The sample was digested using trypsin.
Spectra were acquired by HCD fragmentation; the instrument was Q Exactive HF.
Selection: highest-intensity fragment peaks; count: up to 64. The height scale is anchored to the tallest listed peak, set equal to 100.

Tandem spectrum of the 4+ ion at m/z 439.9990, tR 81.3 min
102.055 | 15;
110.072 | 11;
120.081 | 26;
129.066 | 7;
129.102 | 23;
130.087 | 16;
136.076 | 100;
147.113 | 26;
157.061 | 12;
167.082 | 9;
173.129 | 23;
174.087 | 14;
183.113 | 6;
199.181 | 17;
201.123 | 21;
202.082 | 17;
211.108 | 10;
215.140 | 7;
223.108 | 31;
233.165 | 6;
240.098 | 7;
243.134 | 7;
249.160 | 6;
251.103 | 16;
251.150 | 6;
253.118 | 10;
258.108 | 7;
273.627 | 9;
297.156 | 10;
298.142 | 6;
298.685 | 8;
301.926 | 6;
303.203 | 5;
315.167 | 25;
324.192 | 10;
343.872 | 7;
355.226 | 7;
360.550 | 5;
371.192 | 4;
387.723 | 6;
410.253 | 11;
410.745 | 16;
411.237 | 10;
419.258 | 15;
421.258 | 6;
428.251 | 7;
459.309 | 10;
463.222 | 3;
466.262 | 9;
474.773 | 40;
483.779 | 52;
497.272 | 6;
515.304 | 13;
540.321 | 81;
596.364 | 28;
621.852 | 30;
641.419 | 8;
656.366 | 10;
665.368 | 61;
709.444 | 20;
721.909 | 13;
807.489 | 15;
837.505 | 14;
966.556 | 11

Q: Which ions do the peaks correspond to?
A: 147.113 (y1 +K); 303.203 (y3 +GV); 459.309 (y4 +R); 596.364 (y5 +H); 298.685 (y5^2); 709.444 (y6 +I); 355.226 (y6^2); 837.505 (y7 +Q); 419.258 (y7^2); 966.556 (y8 +E); 483.779 (y8^2); 540.321 (y9^2 +L); 360.550 (y9^3); 621.852 (y10^2 +Y); 665.368 (y11^2 +S); 721.909 (y12^2 +I); 202.082 (b2 +NS); 315.167 (b3 +L); 428.251 (b4 +I); 129.102 (y1-H2O); 130.087 (y1-NH3); 410.745 (y7-NH3^2); 474.773 (y8-H2O^2); 656.366 (y11-H2O^2); 297.156 (b3-H2O); 298.142 (b3-NH3); 497.272 (b5-H2O); 174.087 (a2); 173.129 (internal-SL-CO); 183.113 (internal-SL-H2O); 201.123 (internal-SL); 215.140 (internal-LE-CO); 223.108 (internal-SY-CO); 240.098 (internal-EQ-H2O); 243.134 (internal-LE); 251.103 (internal-SY); 251.150 (internal-IH); 258.108 (internal-EQ); 371.192 (internal-LEQ); 102.055 (imm E); 110.072 (imm H); 136.076 (imm Y)

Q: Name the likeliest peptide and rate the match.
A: NSLISYLEQIHRGVK, probability 0.99

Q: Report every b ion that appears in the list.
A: b2, b3 and b4.

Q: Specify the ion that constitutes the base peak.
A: m/z 136.076 is labelled imm Y, which refers to the immonium ion of tyrosine.